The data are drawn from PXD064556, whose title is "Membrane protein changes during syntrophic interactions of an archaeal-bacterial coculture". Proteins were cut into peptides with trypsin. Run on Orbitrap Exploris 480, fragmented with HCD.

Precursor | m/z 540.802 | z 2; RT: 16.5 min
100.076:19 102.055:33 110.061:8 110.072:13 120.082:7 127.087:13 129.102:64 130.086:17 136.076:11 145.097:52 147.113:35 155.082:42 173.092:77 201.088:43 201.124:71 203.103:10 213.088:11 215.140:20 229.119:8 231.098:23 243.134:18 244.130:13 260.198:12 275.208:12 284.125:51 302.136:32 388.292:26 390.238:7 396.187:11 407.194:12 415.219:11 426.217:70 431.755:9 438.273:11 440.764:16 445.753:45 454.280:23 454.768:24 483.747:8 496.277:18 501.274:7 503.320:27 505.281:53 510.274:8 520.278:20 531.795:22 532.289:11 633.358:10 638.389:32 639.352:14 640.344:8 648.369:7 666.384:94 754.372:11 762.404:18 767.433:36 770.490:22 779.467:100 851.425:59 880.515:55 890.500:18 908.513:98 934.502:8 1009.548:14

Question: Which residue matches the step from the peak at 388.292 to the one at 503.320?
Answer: The two peaks differ by 115.028; this matches aspartate (D), residue mass 115.027.

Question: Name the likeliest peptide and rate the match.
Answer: ATELYDKLK
Confidence: 0.99

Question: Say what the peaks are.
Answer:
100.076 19 n/a
102.055 33 E immonium
110.061 8 n/a
110.072 13 n/a
120.082 7 n/a
127.087 13 n/a
129.102 64 y1-H2O
130.086 17 y1-NH3
136.076 11 Y immonium
145.097 52 a2
147.113 35 y1
155.082 42 b2-H2O
173.092 77 b2
201.088 43 n/a
201.124 71 n/a
203.103 10 int TE-CO
213.088 11 int TE-H2O
215.140 20 int EL-CO
229.119 8 n/a
231.098 23 int TE
243.134 18 int EL
244.130 13 int DK
260.198 12 y2
275.208 12 n/a
284.125 51 b3-H2O
302.136 32 b3
388.292 26 y3
390.238 7 y6 2+
396.187 11 n/a
407.194 12 int YDK
415.219 11 b4
426.217 70 n/a
431.755 9 n/a
438.273 11 n/a
440.764 16 n/a
445.753 45 y7-H2O 2+
454.280 23 n/a
454.768 24 n/a
483.747 8 n/a
496.277 18 y8-H2O 2+
501.274 7 n/a
503.320 27 y4
505.281 53 y8 2+
510.274 8 n/a
520.278 20 int LYDK
531.795 22 parent-H2O 2+
532.289 11 parent-NH3 2+
633.358 10 n/a
638.389 32 n/a
639.352 14 n/a
640.344 8 n/a
648.369 7 y5-H2O
666.384 94 y5
754.372 11 n/a
762.404 18 n/a
767.433 36 n/a
770.490 22 n/a
779.467 100 y6
851.425 59 n/a
880.515 55 n/a
890.500 18 y7-H2O
908.513 98 y7
934.502 8 n/a
1009.548 14 n/a